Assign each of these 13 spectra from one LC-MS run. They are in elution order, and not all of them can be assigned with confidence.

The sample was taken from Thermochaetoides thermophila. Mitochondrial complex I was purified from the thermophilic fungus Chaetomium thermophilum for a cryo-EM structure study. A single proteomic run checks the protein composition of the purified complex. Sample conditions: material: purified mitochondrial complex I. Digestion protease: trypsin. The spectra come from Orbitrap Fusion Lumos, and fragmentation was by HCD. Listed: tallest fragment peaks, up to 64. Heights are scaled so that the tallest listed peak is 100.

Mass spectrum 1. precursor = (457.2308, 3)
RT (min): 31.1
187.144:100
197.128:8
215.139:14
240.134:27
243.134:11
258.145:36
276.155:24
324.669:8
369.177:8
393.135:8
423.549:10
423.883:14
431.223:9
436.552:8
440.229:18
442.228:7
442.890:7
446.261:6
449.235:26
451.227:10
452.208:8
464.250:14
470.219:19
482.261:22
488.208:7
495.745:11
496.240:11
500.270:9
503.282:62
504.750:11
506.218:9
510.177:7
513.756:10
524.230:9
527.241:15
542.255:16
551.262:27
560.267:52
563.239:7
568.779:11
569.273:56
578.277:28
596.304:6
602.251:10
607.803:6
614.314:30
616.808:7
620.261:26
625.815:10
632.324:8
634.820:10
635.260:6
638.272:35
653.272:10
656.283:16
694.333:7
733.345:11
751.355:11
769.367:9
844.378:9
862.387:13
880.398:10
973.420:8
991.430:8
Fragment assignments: none
Ranking: no peptide assigned

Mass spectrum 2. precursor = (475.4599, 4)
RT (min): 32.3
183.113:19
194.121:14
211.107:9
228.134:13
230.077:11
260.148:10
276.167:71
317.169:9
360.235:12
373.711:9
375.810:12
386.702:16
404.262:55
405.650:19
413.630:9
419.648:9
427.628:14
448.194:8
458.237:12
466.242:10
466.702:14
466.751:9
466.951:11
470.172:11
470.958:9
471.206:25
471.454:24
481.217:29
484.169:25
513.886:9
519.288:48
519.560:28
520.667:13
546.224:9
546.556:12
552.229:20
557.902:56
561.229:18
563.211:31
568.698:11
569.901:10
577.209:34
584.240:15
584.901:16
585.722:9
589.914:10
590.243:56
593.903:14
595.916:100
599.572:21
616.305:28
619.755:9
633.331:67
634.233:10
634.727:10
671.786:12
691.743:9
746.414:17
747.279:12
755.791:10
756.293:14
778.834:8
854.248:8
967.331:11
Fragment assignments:
| m/z | ion |
|---|---|
| 194.121 | y(3)-17(2+) |
| 211.107 | b(2)-17 |
| 228.134 | b(2) |
| 230.077 | int ND |
| 260.148 | y(4)(2+) |
| 276.167 | y(2) |
| 317.169 | y(5)(2+) |
| 373.711 | y(6)(2+) |
| 404.262 | y(3) |
| 448.194 | y(10)(3+) |
| 458.237 | y(7)-17(2+) |
| 466.751 | y(7)(2+) |
| 470.958 | precursor-18(4+) |
| 471.206 | precursor-17(4+) |
| 471.454 | precursor-17(4+) M+1 |
| 481.217 | y(11)(3+) |
| 519.288 | y(4) |
| 519.560 | y(12)(3+) |
| 557.902 | y(13)(3+) |
| 595.916 | y(14)(3+) |
| 616.305 | y(5)-17 |
| 633.331 | y(5) |
| 671.786 | y(10)(2+) |
| 746.414 | y(6) |
| 778.834 | y(12)(2+) |
| 967.331 | b(8) |
Ranking:
1. LNDDVNEEWINDKTR and a calcium ion in place of two protons (+37.947 Da), position not fixed by the fragments (90%)
Organism: Chaetomium thermophilum

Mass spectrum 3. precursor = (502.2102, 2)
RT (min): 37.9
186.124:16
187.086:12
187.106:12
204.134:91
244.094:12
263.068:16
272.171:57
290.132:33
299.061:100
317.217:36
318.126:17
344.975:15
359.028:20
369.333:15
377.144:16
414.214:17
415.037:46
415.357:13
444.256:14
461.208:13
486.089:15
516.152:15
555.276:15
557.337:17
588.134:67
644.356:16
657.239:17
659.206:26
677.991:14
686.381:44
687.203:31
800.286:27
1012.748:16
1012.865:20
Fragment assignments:
| m/z | ion |
|---|---|
| 186.124 | y(2)-18 |
| 187.106 | y(2)-17 |
| 204.134 | y(2) |
| 263.068 | b(2) |
| 317.217 | y(3) |
| 555.276 | y(5) |
| 588.134 | b(4) |
| 659.206 | a(5) |
| 687.203 | b(5) |
| 800.286 | b(6) |
Ranking:
1. M[Oxidation]DWDVLGK with an aluminium ion in place of three protons (+23.958 Da); the site is not settled (90%)
Organism: Chaetomium thermophilum

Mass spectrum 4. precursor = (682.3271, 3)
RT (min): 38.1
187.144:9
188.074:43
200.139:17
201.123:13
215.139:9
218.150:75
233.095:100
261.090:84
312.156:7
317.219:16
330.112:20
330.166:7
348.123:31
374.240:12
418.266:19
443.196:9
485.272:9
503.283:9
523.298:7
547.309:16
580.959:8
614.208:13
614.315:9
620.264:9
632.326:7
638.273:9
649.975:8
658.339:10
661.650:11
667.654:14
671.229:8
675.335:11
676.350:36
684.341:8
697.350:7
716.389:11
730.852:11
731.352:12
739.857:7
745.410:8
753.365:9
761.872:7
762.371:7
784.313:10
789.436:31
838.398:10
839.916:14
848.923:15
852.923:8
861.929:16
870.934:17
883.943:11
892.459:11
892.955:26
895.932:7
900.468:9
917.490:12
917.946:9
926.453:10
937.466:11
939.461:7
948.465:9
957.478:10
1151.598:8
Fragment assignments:
| m/z | ion |
|---|---|
| 187.144 | int LT-28 |
| 200.139 | y(2)-18 |
| 201.123 | y(2)-17 |
| 215.139 | int LT |
| 218.150 | y(2) |
| 233.095 | a(2) |
| 261.090 | b(2) |
| 317.219 | y(3) |
| 330.112 | b(3)-18 |
| 330.166 | y(6)-17(2+) |
| 348.123 | b(3) |
| 418.266 | y(4) |
| 443.196 | b(4)-18 |
| 485.272 | int DKQI |
| 523.298 | y(9)(2+) |
| 547.309 | y(5) |
| 614.208 | b(5) |
| 620.264 | b(11)-17(2+) |
| 658.339 | y(6)-18 |
| 671.229 | b(6) |
| 676.350 | y(6) |
| 716.389 | y(13)(2+) |
| 784.313 | b(7) |
| 789.436 | y(7) |
| 883.943 | y(16)-18(2+) |
| 892.955 | y(16)(2+) |
| 900.468 | y(8)-17 |
| 917.490 | y(8) |
| 948.465 | y(17)-18(2+) |
Ranking:
1. MESLEGLTDKQIEETVAK with an aluminium ion in place of three protons (+23.958 Da) (unlocalised) (90%)
Organism: Chaetomium thermophilum

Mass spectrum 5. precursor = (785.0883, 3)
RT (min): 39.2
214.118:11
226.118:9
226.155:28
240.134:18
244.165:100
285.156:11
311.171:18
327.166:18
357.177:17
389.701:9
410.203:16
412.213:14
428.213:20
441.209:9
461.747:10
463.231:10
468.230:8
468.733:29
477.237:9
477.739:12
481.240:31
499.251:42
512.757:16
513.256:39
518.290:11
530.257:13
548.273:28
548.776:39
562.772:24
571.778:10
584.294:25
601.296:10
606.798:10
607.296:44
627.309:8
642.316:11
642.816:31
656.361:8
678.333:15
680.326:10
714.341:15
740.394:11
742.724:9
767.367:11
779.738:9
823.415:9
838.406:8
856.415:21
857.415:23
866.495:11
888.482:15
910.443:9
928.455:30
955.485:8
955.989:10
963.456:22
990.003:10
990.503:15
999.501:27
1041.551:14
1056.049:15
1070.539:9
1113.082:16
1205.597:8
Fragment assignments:
| m/z | ion |
|---|---|
| 214.118 | b(4)-17(2+) |
| 226.155 | b(2) |
| 244.165 | y(2) |
| 412.213 | b(7)(2+) |
| 461.747 | b(8)(2+) |
| 518.290 | b(9)(2+) |
| 823.415 | b(7) |
| 888.482 | y(8) |
| 955.485 | b(17)(2+) |
| 955.989 | b(17)(2+) M+1 |
| 990.003 | b(18)-18(2+) |
| 990.503 | b(18)-17(2+) |
| 1056.049 | y(19)-17(2+) |
| 1113.082 | y(20)(2+) |
| 1205.597 | y(11) |
Ranking:
1. KPAFNQHVLLDTTPLPDSIPK with a sodium ion in place of a proton (+21.982 Da) (unlocalised) (90%)
Organism: Chaetomium thermophilum

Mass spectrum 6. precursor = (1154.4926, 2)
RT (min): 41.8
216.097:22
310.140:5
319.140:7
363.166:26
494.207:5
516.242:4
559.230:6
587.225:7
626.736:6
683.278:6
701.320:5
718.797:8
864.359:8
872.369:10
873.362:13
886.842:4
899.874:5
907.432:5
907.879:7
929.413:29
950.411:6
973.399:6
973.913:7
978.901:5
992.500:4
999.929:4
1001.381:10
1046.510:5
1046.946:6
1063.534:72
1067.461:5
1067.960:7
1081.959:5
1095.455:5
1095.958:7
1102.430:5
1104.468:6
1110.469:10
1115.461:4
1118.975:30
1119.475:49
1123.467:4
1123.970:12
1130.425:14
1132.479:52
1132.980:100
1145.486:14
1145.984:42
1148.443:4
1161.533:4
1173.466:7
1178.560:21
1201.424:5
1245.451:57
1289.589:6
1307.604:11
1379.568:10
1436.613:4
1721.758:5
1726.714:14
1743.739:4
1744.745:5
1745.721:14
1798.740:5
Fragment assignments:
| m/z | ion |
|---|---|
| 216.097 | b(2) |
| 310.140 | y(3) |
| 363.166 | b(3) |
| 494.207 | b(4) |
| 872.369 | y(16)(2+) |
| 907.432 | y(9) |
| 999.929 | b(18)(2+) |
| 1001.381 | b(9) |
| 1046.510 | y(10)-17 |
| 1046.946 | y(19)(2+) |
| 1063.534 | y(10) |
| 1095.455 | y(20)-17(2+) |
| 1095.958 | y(20)-17(2+) M+1 |
| 1102.430 | a(10) |
| 1130.425 | b(10) |
| 1145.486 | precursor-18(2+) |
| 1145.984 | precursor-17(2+) |
| 1161.533 | y(11)-17 |
| 1178.560 | y(11) |
| 1245.451 | b(11) |
| 1289.589 | y(12)-18 |
| 1307.604 | y(12) |
| 1726.714 | y(16)-17 |
| 1743.739 | y(16) |
| 1744.745 | y(16) M+1 |
Ranking:
1. TNFMAPGMEEDRPMGQIAYGA plus a sodium ion in place of a proton (+21.982 Da), site not determined (90%)
Organism: Chaetomium thermophilum

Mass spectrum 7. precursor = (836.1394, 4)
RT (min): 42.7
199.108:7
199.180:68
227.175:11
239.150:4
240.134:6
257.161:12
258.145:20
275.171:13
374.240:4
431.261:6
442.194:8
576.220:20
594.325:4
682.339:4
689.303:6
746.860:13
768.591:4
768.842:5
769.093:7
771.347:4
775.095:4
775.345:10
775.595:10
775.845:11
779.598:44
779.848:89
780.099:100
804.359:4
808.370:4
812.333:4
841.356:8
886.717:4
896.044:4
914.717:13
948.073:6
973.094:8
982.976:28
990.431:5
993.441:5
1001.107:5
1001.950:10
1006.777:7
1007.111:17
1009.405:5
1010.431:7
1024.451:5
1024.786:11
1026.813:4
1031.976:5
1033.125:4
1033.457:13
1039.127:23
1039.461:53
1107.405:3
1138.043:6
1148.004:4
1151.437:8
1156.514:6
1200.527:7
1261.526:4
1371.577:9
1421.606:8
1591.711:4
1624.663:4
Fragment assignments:
| m/z | ion |
|---|---|
| 199.180 | a(2) |
| 227.175 | b(2) |
| 257.161 | y(2)-18 |
| 258.145 | y(2)-17 |
| 275.171 | y(2) |
| 374.240 | y(3) |
| 431.261 | y(4) |
| 442.194 | int PTGAD |
| 594.325 | y(5) |
| 682.339 | y(13)(2+) |
| 746.860 | y(14)(2+) |
| 771.347 | y(21)(3+) |
| 779.598 | y(29)(4+) |
| 779.848 | y(29)(4+) M+1 |
| 780.099 | y(29)(4+) M+2 |
| 973.094 | y(27)(3+) |
| 982.976 | y(18)(2+) |
| 1006.777 | y(28)(3+) |
| 1007.111 | y(28)(3+) M+1 |
| 1039.127 | y(29)(3+) |
| 1039.461 | y(29)(3+) M+1 |
| 1148.004 | y(21)-17(2+) |
| 1156.514 | y(21)(2+) |
Ranking:
1. LIPTGADFQSPPDPFIDEGARDNAANYGVQK plus a calcium ion in place of two protons (+37.947 Da), site not determined (40%)
2. none of these (60%)

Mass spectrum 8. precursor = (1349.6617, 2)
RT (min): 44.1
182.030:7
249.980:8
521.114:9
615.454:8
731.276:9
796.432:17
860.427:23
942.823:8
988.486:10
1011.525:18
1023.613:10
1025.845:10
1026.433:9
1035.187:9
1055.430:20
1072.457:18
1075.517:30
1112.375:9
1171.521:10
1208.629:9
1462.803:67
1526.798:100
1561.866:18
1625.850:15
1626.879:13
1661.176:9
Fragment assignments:
| m/z | ion |
|---|---|
| 796.432 | y(7)-64 |
| 860.427 | y(7) |
| 988.486 | y(9) |
| 1011.525 | y(10)-64 |
| 1055.430 | b(10)-17 |
| 1072.457 | b(10) |
| 1075.517 | y(10) |
| 1171.521 | b(11) |
| 1462.803 | y(15)-64 |
| 1526.798 | y(15) |
| 1561.866 | y(16)-64 |
Ranking:
1. NVQDGSEENVVPAGLISGAPM[Oxidation]ELQAR at M+1 (60%)
2. none of these (40%)

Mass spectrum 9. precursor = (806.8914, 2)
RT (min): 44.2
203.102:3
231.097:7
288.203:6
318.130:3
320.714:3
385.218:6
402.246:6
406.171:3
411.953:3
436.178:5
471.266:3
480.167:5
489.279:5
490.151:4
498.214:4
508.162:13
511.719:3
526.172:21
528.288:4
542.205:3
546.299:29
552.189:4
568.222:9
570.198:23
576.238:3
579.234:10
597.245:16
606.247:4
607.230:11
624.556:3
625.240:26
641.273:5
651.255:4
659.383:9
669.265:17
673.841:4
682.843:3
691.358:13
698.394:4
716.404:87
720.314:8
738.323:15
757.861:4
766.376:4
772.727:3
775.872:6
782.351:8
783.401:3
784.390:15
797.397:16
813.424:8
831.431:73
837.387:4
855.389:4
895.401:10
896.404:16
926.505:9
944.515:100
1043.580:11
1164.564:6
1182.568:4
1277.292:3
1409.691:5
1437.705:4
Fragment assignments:
| m/z | ion |
|---|---|
| 203.102 | a(2) |
| 231.097 | b(2) |
| 288.203 | y(2) |
| 318.130 | b(3) |
| 385.218 | y(3)-17 |
| 402.246 | y(3) |
| 471.266 | y(4)-18 |
| 489.279 | y(4) |
| 528.288 | y(5)-18 |
| 542.205 | a(5) |
| 546.299 | y(5) |
| 552.189 | b(5)-18 |
| 570.198 | b(5) |
| 641.273 | a(6) |
| 651.255 | b(6)-18 |
| 659.383 | y(6) |
| 669.265 | b(6) |
| 682.843 | y(13)-18(2+) |
| 698.394 | y(7)-18 |
| 716.404 | y(7) |
| 782.351 | b(7) |
| 813.424 | y(8)-18 |
| 831.431 | y(8) |
| 926.505 | y(9)-18 |
| 944.515 | y(9) |
| 1043.580 | y(10) |
| 1164.564 | y(11)-18 |
| 1182.568 | y(11) |
Ranking:
1. TESIDVLDGLGSNIR + an aluminium ion in place of three protons (+23.958 Da) (site open) (90%)
Organism: Chaetomium thermophilum

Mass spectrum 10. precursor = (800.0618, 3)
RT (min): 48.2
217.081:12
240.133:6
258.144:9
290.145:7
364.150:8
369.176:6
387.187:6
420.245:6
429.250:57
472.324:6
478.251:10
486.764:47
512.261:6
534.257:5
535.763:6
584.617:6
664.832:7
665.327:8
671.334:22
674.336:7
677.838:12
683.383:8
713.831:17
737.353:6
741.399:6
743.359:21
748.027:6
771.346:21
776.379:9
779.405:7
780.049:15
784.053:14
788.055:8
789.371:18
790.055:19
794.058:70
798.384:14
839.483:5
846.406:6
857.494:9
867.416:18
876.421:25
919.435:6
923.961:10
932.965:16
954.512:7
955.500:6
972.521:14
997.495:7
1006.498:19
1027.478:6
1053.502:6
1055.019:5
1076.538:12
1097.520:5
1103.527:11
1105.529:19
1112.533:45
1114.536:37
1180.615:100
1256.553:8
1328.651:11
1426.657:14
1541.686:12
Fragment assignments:
| m/z | ion |
|---|---|
| 217.081 | int SE |
| 240.133 | b(3)-18 |
| 258.144 | b(3) |
| 290.145 | y(2) |
| 364.150 | int SEF |
| 369.176 | b(4)-18 |
| 387.187 | b(4) |
| 420.245 | y(7)-18(2+) |
| 429.250 | y(7)(2+) |
| 478.251 | y(8)-17(2+) |
| 486.764 | y(8)(2+) |
| 534.257 | b(5) |
| 741.399 | y(6)-17 |
| 743.359 | y(19)(3+) |
| 776.379 | y(20)(3+) |
| 789.371 | y(13)-18(2+) |
| 794.058 | precursor-18(3+) |
| 798.384 | y(13)(2+) |
| 839.483 | y(7)-18 |
| 857.494 | y(7) |
| 867.416 | y(15)-18(2+) |
| 876.421 | y(15)(2+) |
| 923.961 | y(16)-18(2+) |
| 932.965 | y(16)(2+) |
| 954.512 | y(8)-18 |
| 955.500 | y(8)-17 |
| 972.521 | y(8) |
| 997.495 | y(17)-18(2+) |
| 1006.498 | y(17)(2+) |
| 1055.019 | b(19)(2+) |
| 1103.527 | b(20)-18(2+) |
| 1105.529 | y(19)-18(2+) |
| 1112.533 | b(20)(2+) |
| 1114.536 | y(19)(2+) |
| 1426.657 | b(13) |
| 1541.686 | b(14) |
Ranking:
1. AVSEFLGVPLPYDDVAQLRDR plus a calcium ion in place of two protons (+37.947 Da), site not determined (90%)
Organism: Chaetomium thermophilum

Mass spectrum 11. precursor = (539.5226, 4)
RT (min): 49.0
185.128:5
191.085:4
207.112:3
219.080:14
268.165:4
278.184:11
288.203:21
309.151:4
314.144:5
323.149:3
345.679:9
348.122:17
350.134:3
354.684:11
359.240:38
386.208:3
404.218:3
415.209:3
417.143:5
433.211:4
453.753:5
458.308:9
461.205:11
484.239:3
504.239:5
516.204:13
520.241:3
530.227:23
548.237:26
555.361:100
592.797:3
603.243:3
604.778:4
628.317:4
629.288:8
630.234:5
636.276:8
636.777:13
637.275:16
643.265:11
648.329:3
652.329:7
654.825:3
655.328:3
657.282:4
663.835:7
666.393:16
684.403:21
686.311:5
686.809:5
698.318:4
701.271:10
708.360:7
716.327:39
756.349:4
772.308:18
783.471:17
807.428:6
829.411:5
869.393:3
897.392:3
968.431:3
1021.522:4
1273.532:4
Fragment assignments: none
Ranking: unassigned

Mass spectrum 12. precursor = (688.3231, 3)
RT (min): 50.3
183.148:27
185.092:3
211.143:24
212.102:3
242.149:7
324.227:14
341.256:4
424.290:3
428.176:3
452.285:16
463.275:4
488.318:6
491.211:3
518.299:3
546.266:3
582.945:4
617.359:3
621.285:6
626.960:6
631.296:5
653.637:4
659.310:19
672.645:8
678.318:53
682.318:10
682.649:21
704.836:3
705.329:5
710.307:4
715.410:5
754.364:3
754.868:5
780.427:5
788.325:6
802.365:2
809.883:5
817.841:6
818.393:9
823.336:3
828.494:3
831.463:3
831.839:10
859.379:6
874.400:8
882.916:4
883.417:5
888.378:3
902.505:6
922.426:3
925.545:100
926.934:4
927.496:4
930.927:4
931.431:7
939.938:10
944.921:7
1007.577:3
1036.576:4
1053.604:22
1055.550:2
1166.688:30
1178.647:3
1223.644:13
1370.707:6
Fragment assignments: none
Ranking: unidentified

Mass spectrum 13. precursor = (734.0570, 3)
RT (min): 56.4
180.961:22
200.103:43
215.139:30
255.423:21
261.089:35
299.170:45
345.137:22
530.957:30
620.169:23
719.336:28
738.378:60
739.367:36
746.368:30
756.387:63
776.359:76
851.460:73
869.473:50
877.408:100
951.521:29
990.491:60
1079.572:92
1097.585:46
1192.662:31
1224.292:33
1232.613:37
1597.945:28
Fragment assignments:
| m/z | ion |
|---|---|
| 200.103 | b(2) |
| 215.139 | int IT |
| 261.089 | y(2)-18 |
| 299.170 | b(3) |
| 719.336 | y(7) |
| 738.378 | b(7)-18 |
| 739.367 | b(7)-17 |
| 756.387 | b(7) |
| 776.359 | y(8) |
| 851.460 | b(8)-18 |
| 869.473 | b(8) |
| 877.408 | y(9) |
| 951.521 | b(9)-17 |
| 990.491 | y(10) |
| 1079.572 | b(10)-18 |
| 1097.585 | b(10) |
| 1192.662 | b(11)-18 |
| 1232.613 | y(12) |
Ranking:
1. QAVITNELVEIITGAT[Dehydrated]ASKEM (55%)
2. QAVITNELVEIITGATAS[Dehydrated]KEM (25%)
3. QAVITNELVEIITGATASKE[Dehydrated]M (10%)
The fragments leave the site open.
Organism: Chaetomium thermophilum